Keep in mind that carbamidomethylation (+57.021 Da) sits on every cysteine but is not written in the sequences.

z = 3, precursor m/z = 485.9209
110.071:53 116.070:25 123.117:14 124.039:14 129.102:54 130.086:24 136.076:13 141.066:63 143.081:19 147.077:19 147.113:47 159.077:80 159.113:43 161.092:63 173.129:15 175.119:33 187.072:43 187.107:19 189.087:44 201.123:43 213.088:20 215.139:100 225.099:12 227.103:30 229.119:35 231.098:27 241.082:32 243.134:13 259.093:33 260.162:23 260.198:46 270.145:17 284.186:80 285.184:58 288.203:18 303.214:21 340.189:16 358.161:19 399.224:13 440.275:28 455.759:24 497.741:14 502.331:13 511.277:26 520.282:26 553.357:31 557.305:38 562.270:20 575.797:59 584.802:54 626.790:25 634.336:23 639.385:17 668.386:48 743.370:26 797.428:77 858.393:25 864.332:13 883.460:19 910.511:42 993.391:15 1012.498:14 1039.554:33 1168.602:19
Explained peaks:
175.12: y1
303.21: y2
440.28: y3
553.36: y4
668.39: y5
797.43: y6
910.51: y7
455.76: y7(2+)
1039.55: y8
520.28: y8(2+)
1168.60: y9
584.80: y9(2+)
634.34: y10(2+)
189.09: b2
511.28: y8-H2O(2+)
575.80: y9-H2O(2+)
270.15: b3-H2O
161.09: a2
260.16: a3
358.16: VEE internal
110.07: immonium H
Proposed sequence: TSVEEIEDLHKR 99%
Modifications: none | Theoretical neutral mass: 1454.7365 Da | Share of listed intensity explained: 37% | Cleavages seen: 10 of 11 | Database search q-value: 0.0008 | Precursor neutral mass: 1454.741 Da

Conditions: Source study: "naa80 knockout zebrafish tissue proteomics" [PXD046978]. Species sampled: Danio rerio. The sample: material: gut; genotype: wild type. Digestion of the proteins employed trypsin. Spectra from Orbitrap Exploris 480, fragmentation method HCD.